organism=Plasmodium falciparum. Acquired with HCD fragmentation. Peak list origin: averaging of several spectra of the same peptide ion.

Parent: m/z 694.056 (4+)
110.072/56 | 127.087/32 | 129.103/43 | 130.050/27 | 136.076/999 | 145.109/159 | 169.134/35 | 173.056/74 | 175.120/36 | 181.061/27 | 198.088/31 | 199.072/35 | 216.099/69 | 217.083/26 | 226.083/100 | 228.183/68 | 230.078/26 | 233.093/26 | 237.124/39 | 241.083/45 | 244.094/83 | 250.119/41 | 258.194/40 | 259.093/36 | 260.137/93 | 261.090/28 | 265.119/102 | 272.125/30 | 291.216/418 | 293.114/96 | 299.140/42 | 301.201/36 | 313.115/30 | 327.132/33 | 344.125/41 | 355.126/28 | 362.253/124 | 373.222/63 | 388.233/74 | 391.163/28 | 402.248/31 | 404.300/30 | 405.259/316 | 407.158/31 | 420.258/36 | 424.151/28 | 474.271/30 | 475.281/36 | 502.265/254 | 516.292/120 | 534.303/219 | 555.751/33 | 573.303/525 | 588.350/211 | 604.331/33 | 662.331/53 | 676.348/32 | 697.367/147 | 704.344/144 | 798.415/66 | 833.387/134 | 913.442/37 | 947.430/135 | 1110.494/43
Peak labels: 136.076 [immonium Y], 573.303 [b4], 291.216 [y1], 405.259 [y2], 502.265 [b3], 534.303 [y3], 145.109 [cleaved tag], 697.367 [y4], 704.344 [b5], 947.430 [b7], 833.387 [b6], 516.292 [y3-18], 265.119 [internal TY], 226.083 [internal EN-18], 293.114 [internal YE], 260.137 [b1], 244.094 [internal EN], 388.233 [y2-17], 216.099 [internal NT], 798.415 [y5], 373.222 [b2], 241.083 [internal EE-18], 1110.494 [b8], 299.140 [internal YY-28], 237.124 [internal TY-28], 913.442 [y6], 259.093 [internal EE], 199.072 [internal DT-18], 327.132 [internal YY], 676.348 [a5], 407.158 [internal ENY], 198.088 [internal NT-18], 474.271 [a3], 261.090 [internal ME], 233.093 [internal ME-28], 230.078 [internal ND], 217.083 [internal DT]
Candidate sequences: {"(itraq4)-DLEAMENYYEENTNDTYENK(itraq4)": "99%"}
Molecular formula: C112[13C]6H173N27[15N]2O46S; Matched intensity: 79%; Cleavages seen: 14 of 19; Source protein: Multidrug resistance protein 1 (PF3D7_0523000, Q7K6A5); Protein positions: 484-503